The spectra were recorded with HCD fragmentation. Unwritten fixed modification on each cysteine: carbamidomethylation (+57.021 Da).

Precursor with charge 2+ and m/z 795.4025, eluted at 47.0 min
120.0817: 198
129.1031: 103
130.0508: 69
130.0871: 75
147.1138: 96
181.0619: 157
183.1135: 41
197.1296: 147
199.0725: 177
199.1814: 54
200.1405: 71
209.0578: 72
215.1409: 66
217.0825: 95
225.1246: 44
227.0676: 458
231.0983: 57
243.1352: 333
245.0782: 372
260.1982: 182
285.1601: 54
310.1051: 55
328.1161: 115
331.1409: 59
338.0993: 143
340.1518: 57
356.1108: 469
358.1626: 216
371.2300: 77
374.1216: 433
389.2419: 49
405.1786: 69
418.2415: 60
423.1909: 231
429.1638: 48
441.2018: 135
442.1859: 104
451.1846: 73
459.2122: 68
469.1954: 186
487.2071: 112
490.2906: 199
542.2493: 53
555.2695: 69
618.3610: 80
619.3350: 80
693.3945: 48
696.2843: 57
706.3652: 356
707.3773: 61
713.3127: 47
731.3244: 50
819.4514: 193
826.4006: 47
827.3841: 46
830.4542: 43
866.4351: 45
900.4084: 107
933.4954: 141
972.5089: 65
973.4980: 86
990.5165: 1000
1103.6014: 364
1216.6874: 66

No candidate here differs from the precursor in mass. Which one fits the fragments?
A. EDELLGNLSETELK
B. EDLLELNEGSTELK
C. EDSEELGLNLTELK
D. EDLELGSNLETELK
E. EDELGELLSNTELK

Selected: A, EDELLGNLSETELK. Matching the b and y ions to the spectrum gives 14 for A, 7 for B, 5 for C, 11 for D and 9 for E.

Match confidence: very high, 99%
Assignments: {"990.5165": "y9", "356.1108": "b3-H2O", "227.0676": "b2-H2O", "374.1216": "b3", "245.0782": "b2", "1103.6014": "y10", "706.3652": "y6", "243.1352": "internal-EL", "358.1626": "internal-DEL", "490.2906": "y4", "819.4514": "y7", "469.1954": "b4-H2O", "260.1982": "y2", "933.4954": "y8", "487.2071": "b4", "129.1031": "y1-H2O", "147.1138": "y1", "217.0825": "a2", "973.4980": "y9-NH3", "619.3350": "y5", "371.2300": "y3-H2O", "130.0871": "y1-NH3", "459.2122": "a4", "215.1409": "internal-EL-CO", "1216.6874": "y11", "972.5089": "y9-H2O", "231.0983": "internal-ET", "340.1518": "internal-DEL-H2O", "285.1601": "internal-LGN", "389.2419": "y3", "866.4351": "b8-H2O", "225.1246": "internal-EL-H2O"}